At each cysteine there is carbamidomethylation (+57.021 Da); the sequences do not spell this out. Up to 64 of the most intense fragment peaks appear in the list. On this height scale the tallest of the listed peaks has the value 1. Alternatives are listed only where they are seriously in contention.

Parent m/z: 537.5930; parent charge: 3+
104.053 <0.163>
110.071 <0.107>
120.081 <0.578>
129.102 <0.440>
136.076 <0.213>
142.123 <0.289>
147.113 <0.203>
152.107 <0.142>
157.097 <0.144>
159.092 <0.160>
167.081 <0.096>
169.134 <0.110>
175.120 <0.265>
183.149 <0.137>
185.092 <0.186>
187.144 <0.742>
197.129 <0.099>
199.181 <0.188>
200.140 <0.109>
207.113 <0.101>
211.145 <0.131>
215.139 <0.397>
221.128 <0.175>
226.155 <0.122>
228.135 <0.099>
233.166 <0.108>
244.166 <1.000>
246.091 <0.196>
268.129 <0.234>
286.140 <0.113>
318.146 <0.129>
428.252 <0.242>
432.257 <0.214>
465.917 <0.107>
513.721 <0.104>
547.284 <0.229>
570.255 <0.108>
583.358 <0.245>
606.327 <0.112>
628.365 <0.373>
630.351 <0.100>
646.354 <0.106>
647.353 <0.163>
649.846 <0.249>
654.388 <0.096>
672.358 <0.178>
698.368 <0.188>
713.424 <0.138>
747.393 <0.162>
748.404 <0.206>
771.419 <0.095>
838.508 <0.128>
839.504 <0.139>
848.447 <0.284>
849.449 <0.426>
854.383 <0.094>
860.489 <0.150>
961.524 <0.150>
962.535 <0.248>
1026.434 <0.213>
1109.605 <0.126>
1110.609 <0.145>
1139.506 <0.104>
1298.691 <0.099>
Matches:
* MNLILGDCDEFRK (prob. 70%)
Neutral mass: 1609.757 Da
Marked peaks: imm M 104.053 | imm F 120.081 | y1-H2O+ 129.102 | y1+ 147.113 | b2+ 246.091 | y8++ 513.721 | y9++ 570.255 | y6+ 854.383 | y8+ 1026.434 | y9+ 1139.506

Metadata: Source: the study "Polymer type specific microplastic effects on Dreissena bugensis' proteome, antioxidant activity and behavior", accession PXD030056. Taxonomy: Dreissena rostriformis bugensis. Recorded for this sample: material: digestive gland. Digestion: trypsin. Analysis was carried out on Q Exactive HF-X.